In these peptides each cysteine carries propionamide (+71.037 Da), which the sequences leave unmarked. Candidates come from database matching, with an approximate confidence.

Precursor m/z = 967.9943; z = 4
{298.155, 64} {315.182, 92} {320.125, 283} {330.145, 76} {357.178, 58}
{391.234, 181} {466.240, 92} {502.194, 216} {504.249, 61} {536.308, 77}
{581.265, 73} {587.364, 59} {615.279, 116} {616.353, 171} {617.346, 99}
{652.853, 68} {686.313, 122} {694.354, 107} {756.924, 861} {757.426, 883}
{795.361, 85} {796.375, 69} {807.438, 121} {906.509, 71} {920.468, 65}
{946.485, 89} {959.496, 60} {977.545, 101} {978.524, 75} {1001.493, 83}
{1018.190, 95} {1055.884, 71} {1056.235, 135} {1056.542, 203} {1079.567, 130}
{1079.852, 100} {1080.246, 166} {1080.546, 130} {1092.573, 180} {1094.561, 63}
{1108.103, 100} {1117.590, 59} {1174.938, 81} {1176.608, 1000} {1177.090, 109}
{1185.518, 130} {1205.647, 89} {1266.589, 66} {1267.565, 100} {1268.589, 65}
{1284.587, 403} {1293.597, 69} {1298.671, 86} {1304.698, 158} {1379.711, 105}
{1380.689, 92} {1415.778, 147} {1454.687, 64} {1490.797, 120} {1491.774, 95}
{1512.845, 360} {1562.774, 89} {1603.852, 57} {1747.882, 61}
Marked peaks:
ion	m/z
y3	391.234
y5	616.353
y9	1079.567
y10	1176.608
y11	1304.698
y11^2	652.853
y12	1490.797
y13	1603.852
y20^2	1108.103
y24^2	1379.711
y26^3	1018.190
y27^3	1055.884
y17-H2O^2	977.545
b3-H2O	330.145
b5-H2O	502.194
b6-H2O	615.279
b7-H2O	686.313
b9-H2O	946.485
FGD internal	320.125
GDLA internal	357.178
Interpretation: EAFGDLALFFYDQHGGEVIGVLWKPTSFQPQPFK
Confidence: 0.90
Modifications: none; Calculated monoisotopic mass: 3867.9301 Da; Precursor mass error: +4.7 ppm; Share of listed intensity explained: 35%; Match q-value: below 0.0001; From protein: Nucleolar protein 6 (NOL6, Q9H6R4); Protein positions: 1064-1097; Measured neutral mass: 3867.948 Da

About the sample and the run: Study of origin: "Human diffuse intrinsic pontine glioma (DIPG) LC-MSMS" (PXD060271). Sample species: Homo sapiens. For digestion, trypsin was used. Acquisition: HCD on Q Exactive HF.